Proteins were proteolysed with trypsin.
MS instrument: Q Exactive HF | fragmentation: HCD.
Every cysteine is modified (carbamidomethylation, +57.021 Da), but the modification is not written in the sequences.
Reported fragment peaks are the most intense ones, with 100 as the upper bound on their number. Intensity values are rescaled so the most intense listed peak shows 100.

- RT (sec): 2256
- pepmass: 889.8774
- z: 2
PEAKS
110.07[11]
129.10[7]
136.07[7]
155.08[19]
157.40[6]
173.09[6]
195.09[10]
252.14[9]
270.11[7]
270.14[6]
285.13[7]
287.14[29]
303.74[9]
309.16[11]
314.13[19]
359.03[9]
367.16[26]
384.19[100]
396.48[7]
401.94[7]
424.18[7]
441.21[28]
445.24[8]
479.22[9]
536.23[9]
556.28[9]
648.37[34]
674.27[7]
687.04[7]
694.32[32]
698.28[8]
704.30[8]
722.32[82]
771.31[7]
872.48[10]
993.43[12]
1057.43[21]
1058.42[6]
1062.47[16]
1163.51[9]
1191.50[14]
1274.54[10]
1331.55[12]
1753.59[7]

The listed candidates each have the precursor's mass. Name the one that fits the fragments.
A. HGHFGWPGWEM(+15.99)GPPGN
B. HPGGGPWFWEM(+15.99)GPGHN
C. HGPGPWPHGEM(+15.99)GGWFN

A - HGHFGWPGWEM(+15.99)GPPGN.

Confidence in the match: strong
Peak assignments: imm(H) (110.07), internal-PG (155.08), b2+ (195.09), internal-GPP (252.14), y3-NH3+ (270.11), internal-HF (285.13), y3+ (287.14), b3-H2O+ (314.13), y4-NH3+ (367.16), y4+ (384.19), y5-NH3+ (424.18), y5+ (441.21), b4+ (479.22), b5+ (536.23), a6+ (694.32), b12++ (698.28), b6-H2O+ (704.30), b6+ (722.32), y10+ (1057.43), b9+ (1062.47), a10+ (1163.51), b10+ (1191.50)